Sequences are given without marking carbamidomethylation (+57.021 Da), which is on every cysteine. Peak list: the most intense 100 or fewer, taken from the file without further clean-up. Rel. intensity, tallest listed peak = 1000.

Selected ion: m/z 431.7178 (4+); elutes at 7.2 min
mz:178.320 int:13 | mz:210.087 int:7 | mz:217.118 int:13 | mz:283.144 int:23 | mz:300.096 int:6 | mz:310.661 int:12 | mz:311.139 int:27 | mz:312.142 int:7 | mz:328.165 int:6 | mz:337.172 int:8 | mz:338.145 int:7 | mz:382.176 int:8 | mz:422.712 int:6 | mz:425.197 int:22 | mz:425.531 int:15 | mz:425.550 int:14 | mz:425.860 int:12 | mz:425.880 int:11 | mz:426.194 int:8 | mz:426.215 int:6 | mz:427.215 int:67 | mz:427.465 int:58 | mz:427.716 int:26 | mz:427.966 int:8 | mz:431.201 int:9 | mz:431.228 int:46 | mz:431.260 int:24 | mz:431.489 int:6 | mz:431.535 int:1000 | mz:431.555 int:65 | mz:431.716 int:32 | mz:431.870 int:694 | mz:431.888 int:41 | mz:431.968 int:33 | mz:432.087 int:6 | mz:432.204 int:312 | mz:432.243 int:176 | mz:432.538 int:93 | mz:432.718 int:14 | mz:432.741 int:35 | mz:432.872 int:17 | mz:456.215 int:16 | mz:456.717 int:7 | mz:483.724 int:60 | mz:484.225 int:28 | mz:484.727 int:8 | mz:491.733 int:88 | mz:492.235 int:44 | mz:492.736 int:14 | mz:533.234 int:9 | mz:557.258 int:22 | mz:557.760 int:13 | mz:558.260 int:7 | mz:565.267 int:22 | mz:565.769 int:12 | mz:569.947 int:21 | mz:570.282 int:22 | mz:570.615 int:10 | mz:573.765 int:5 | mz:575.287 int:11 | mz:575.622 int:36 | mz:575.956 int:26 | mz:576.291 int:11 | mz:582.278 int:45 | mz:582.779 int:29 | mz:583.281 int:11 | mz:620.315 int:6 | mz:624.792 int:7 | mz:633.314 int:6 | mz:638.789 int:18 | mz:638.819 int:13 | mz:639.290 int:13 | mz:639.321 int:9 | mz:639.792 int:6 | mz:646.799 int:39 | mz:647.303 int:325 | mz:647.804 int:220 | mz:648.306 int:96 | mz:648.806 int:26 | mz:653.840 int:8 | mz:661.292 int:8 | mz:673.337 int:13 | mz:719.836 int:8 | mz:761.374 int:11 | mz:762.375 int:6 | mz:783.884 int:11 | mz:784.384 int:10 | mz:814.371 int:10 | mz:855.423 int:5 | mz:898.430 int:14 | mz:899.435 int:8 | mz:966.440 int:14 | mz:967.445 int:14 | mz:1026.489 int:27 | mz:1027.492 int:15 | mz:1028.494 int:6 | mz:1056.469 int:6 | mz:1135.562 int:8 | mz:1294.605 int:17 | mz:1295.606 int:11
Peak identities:
z11++ 653.840
b12++ 646.799
c10 1056.469
c13++ 719.836
c14++ 783.884
p-H2O++++ 427.215
p++++ 431.716
p+++ 575.287
p-H2O++++ isotope 427.465
p-H2O++++ 2nd isotope 427.716
p-H2O++++ 3rd isotope 427.966
p++++ isotope 431.968
c14++ isotope 784.384
Best match: EGTNHGSLNERPEKR [99%]
Modified residues: none
Molecular formula: C69H114N26O26
Monoisotopic mass: 1722.8398 Da
Precursor mass error: +1.4 ppm
Explained intensity: 7%
Bond coverage: 5 of 14
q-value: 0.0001
Measured neutral mass: 1722.842 Da
Order taken from the database: E1-N4, H5-E10, R11-P12

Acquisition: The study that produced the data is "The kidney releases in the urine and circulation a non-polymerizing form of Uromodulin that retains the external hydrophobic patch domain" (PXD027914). Experimental condition: organism: Homo sapiens; method: Orbitrap Fusion Lumos, trypsin digest, EThcD. Digestion: trypsin. Spectra were acquired by EThcD fragmentation.